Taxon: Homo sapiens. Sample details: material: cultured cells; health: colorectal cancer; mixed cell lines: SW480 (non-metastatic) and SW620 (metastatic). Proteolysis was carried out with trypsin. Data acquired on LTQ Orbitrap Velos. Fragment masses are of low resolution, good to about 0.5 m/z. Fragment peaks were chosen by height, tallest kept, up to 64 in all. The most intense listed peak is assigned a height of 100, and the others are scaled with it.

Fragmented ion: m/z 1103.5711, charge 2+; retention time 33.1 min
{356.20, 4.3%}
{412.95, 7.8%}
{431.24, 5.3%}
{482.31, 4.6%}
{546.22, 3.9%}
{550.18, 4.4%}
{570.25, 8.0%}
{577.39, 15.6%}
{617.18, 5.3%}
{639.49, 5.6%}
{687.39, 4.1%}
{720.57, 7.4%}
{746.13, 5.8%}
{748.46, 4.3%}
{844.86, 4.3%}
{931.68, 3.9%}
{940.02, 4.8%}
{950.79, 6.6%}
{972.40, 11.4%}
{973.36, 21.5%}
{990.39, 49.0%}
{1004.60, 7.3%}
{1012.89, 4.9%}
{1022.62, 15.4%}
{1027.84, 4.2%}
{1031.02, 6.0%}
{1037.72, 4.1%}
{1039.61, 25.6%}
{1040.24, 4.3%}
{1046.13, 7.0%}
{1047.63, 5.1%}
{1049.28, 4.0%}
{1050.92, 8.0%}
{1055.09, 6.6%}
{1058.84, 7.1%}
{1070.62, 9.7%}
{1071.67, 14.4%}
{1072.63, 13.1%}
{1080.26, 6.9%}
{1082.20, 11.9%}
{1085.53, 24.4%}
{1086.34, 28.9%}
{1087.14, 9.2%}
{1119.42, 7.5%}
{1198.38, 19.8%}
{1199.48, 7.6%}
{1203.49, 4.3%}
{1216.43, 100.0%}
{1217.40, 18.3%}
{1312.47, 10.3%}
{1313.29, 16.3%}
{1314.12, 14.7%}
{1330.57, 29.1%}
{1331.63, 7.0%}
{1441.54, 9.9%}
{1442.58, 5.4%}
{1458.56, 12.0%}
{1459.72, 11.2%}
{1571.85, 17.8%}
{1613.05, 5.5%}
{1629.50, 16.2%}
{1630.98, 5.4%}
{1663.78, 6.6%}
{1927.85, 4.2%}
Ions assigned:
577.39: y6
1022.62: y10
1119.42: y11 +P
1216.43: y12 +P
1330.57: y13 +N
1458.56: y14 +K
1571.85: y15 +L
748.46: b6
990.39: b8 +KN
1629.50: b14
1198.38: y12-18
1312.47: y13-18
1441.54: y14-17
617.18: b5-18
972.40: b8-18
973.36: b8-17
1070.62: b9-17
1313.29: b11 or y13-17
1217.40: y12 isotope
1331.63: y13 isotope
1442.58: y14-17 isotope
1459.72: y14 isotope
Best candidate: LC[Carbamidomethyl]TFILKNPPENSDSGTGKK
Confidence: good
Competing matches: none found
Formula: C95H156N26O32S
Monoisotopic mass: 2205.1100 Da
Mass error: +8.0 ppm
Matched intensity: 55%
Backbone bonds with an ion: 7 of 19
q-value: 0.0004
From protein: Eukaryotic translation initiation factor 5 (EIF5, P55010)
Location: 137-156
Observed mass: 2205.128 Da
Order not shown by the fragments: L1-I5, E11-D14, S15-K20